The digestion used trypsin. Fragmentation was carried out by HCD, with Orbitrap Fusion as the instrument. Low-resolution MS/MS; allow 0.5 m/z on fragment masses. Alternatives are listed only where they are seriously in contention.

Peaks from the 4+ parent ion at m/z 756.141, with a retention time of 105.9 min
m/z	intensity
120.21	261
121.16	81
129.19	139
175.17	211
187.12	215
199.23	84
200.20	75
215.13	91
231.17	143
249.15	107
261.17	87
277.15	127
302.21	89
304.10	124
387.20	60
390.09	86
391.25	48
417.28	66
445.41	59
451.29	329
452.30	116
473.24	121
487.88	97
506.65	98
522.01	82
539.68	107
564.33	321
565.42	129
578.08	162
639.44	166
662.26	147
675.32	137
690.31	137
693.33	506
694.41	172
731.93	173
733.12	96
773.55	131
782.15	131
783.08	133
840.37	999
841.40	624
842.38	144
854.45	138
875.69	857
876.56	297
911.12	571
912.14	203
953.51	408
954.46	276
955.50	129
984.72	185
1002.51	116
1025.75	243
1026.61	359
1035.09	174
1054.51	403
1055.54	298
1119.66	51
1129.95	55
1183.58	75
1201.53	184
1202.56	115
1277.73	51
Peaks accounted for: 175.17 = y1, 304.10 = y2, 451.29 = y3, 564.33 = y4, 693.33 = y5, 840.37 = y6, 953.51 = y7, 1054.51 = y8, 1201.53 = y9, 662.26 = b5, 445.41 = b7(2+), 1002.51 = b8, 1277.73 = b11, 639.44 = b11(2+), 731.93 = b14(2+), 522.01 = b15(3+), 875.69 = b17(2+), 911.12 = b18(2+), 984.72 = b19(2+), 1035.09 = b20(2+), 1183.58 = y9-H2O, 773.55 = b15-H2O(2+), 129.19 = a1, 675.32 = y5-H2O or b12(2+), 120.21 = imm F, 452.30 = y3+i, 565.42 = y4+i, 694.41 = y5+i, 841.40 = y6+i, 954.46 = y7+i, 1202.56 = y9+i
Peptide call: RLYNDKVIAGFAGGTADAFTLFELFER
Certainty: secure, 99%
Monoisotopic mass: 3020.5396 Da
Measured neutral mass: 3020.535 Da